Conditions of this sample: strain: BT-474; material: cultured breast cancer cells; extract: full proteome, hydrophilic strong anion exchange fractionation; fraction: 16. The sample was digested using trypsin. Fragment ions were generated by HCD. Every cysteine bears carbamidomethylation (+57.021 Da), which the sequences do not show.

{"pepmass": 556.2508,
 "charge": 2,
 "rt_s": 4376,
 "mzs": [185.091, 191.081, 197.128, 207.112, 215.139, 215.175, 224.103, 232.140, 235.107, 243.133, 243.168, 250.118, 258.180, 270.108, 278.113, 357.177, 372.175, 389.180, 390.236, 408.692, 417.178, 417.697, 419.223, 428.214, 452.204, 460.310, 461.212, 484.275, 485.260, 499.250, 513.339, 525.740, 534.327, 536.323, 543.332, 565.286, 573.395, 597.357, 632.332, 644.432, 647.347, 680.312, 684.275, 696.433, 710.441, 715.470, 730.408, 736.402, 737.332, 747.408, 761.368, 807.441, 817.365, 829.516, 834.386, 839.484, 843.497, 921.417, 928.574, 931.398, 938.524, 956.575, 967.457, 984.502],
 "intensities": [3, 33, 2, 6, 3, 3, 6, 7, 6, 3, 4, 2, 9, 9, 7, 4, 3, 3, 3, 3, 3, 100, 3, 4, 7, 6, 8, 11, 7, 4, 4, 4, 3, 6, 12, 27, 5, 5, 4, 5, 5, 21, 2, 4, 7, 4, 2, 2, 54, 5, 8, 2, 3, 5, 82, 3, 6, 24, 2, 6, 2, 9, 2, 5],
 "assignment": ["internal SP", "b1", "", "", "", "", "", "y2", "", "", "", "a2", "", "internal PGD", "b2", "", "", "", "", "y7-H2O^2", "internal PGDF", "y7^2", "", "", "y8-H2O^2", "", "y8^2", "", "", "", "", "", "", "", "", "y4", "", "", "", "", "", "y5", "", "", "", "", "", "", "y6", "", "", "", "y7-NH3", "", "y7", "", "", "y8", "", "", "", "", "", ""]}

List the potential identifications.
{"(carb)-FSPGDFWGR": "almost certain, 99%"}

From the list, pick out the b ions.
b1 and b2.

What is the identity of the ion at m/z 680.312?
m/z 680.312 is assigned as y5, that is, the last 5 residues (DFWGR), charge 1+.

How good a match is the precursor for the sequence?
Error in ppm: -1.1 (calculated m/z 556.2514).

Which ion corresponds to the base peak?
The peak at m/z 417.697 is the ion y7^2, which here means the last 7 residues (PGDFWGR), charge 2+.